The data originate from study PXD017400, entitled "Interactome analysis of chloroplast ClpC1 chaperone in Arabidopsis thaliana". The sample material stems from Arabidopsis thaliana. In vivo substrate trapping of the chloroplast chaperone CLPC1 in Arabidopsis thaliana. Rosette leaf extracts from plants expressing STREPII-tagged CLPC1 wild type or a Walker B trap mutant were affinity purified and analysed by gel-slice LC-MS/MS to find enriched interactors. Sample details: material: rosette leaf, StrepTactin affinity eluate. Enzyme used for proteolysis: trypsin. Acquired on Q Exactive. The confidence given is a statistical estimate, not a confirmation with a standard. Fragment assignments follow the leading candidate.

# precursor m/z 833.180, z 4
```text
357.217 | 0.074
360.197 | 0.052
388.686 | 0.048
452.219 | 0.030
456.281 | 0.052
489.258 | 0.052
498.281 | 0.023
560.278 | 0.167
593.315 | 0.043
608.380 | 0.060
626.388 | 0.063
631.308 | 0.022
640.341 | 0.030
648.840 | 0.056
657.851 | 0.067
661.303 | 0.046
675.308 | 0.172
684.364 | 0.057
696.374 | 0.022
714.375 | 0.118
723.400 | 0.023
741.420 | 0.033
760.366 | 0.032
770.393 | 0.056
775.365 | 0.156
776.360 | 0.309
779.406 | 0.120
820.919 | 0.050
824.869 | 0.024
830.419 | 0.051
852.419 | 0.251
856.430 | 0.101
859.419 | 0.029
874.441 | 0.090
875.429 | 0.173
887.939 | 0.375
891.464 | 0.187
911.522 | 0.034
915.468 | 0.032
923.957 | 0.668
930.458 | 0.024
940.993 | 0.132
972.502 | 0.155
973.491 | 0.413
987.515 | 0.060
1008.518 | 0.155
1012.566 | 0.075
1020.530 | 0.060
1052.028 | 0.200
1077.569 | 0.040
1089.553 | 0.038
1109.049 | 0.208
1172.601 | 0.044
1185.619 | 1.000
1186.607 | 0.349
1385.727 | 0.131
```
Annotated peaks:
  360.197 y3 +GQR
  560.278 y5 +AE
  775.365 y7 +TN
  874.441 y8 +V
  987.515 y9 +I
  1185.619 y11 +PT
  593.315 y11++
  714.375 y14++ +GGK
  852.419 y16++ +M[+15.9949]E
  887.939 y17++ +A
  1008.518 y20++ +AVA
  1052.028 y21++ +S
  1109.049 y22++ +N
  357.217 b3 +EKV
  456.281 b4 +V
  626.388 b6 +GI
  741.420 b7 +D
  911.522 b9 +LG
  1012.566 b10 +T
  657.851 b13++ +TNS
  1385.727 b14 +A
  856.430 y8-H2O
  770.393 y15-NH3++
  608.380 b6-H2O
  723.400 b7-H2O
  498.281 b10-NH3++
  648.840 b13-H2O++
  684.364 b14-H2O++
Candidate: EKVVGIDLGTTNSAVAAM[+15.9949]EGGKPTIVTNAEGQR
Match probability: 99%
Modified residues: oxidation on M18 | Chemical formula: C139H237N41O51S | Matched intensity: 53% | Bonds covered: 19 of 32 | Observed mass: 3328.691 Da | Peptide ends: one end was not made by the enzyme | Residues the ladder does not order: E1-V3, G5-I6, L8-G9, V15-A16, M18-E19, G20-K22, P23-T24, T27-N28, A29-E30, G31-R33